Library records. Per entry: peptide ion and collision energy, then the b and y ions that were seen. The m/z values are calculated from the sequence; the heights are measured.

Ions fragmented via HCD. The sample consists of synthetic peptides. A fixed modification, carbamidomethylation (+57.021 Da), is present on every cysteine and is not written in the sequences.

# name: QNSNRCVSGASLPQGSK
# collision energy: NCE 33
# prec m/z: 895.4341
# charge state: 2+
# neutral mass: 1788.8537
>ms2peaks
1) 147.1128	4 "y1+"
2) 234.1448	3 "y2+"
3) 291.1663	31 "y3+"
4) 419.2249	3 "y4+"
5) 516.2776	100 "y5+"
6) 629.3617	5 "y6+"
7) 716.3937	4 "y7+"
8) 859.3839	5 "b7+"
9) 931.4843	5 "y10+"
10) 1074.4745	9 "b10+"
11) 1161.5066	11 "b11+"
12) 1274.5906	64 "b12+"
//

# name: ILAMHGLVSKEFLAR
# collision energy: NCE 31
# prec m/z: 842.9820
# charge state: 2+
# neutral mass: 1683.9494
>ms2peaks
1) 175.1190	14 "y1+"
2) 227.1754	31 "b2+"
3) 246.1561	5 "y2+"
4) 298.2125	52 "b3+"
5) 359.2401	3 "y3+"
6) 429.2530	3 "b4+"
7) 506.3085	15 "y4+"
8) 560.3297	7 "y10++"
9) 566.3119	26 "b5+"
10) 623.3334	14 "b6+"
11) 628.8591	80 "y11++"
12) 635.3511	9 "y5+"
13) 694.3794	31 "y12++"
14) 729.8979	46 "y13++"
15) 736.4174	18 "b7+"
16) 763.4461	8 "y6+"
17) 786.4399	21 "y14++"
18) 835.4858	14 "b8+"
19) 850.4781	40 "y7+"
20) 922.5179	2 "b9+"
21) 949.5466	36 "y8+"
22) 1050.6128	2 "b10+"
23) 1062.6306	21 "y9+"
24) 1119.6521	100 "y10+"
25) 1179.6554	2 "b11+"
26) 1256.7109	44 "y11+"
27) 1326.7239	1 "b12+"
28) 1387.7515	8 "y12+"
29) 1458.7886	9 "y13+"
30) 1510.8451	2 "b14+"
//

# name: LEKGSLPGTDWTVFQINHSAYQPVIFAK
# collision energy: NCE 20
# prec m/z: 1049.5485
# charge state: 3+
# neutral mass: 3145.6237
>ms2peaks
1) 147.1128	5 "y1+"
2) 218.1499	6 "y2+"
3) 243.1339	6 "b2+"
4) 365.2183	8 "y3+"
5) 371.2289	7 "b3+"
6) 515.2824	5 "b5+"
7) 628.3665	66 "b6+"
8) 630.8404	5 "y11++"
9) 674.4236	10 "y6+"
10) 830.4225	6 "b15++"
11) 881.9674	5 "y15++"
12) 998.5153	7 "b10+"
13) 1012.5154	16 "b18++"
14) 1036.5826	8 "y9+"
15) 1056.0315	5 "b19++"
16) 1091.5500	6 "b20++"
17) 1123.6146	7 "y10+"
18) 1173.0817	6 "b21++"
19) 1237.1110	13 "b22++"
20) 1260.1395	100 "y22++"
21) 1285.6373	5 "b23++"
22) 1285.6423	5 "b12+"
23) 1374.7164	9 "y12+"
24) 1384.7107	5 "b13+"
25) 1388.7083	21 "y25++"
26) 1452.7557	6 "y26++"
//

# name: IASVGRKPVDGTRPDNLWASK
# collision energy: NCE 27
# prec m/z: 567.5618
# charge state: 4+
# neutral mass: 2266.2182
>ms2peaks
1) 147.1128	3 "y1+"
2) 185.1284	19 "b2+"
3) 234.1448	3 "y2+"
4) 272.1605	2 "b3+"
5) 305.1819	2 "y3+"
6) 491.2613	1 "y4+"
7) 512.3009	1 "b10++"
8) 517.2864	4 "b15+++"
9) 519.2670	4 "y14+++"
10) 561.9653	3 "y15+++"
11) 592.9954	1 "b17+++"
12) 622.8228	9 "y11++"
13) 633.0062	11 "y17+++"
14) 655.0218	1 "b18+++"
15) 666.0289	10 "y18+++"
16) 678.7008	2 "b19+++"
17) 680.3362	5 "y12++"
18) 695.0396	100 "y19+++"
19) 712.4464	2 "b7+"
20) 718.3882	2 "y6+"
21) 718.7187	58 "y20+++"
22) 729.8704	1 "y13++"
23) 778.3968	2 "y14++"
24) 832.4474	1 "b16++"
25) 888.9894	1 "b17++"
//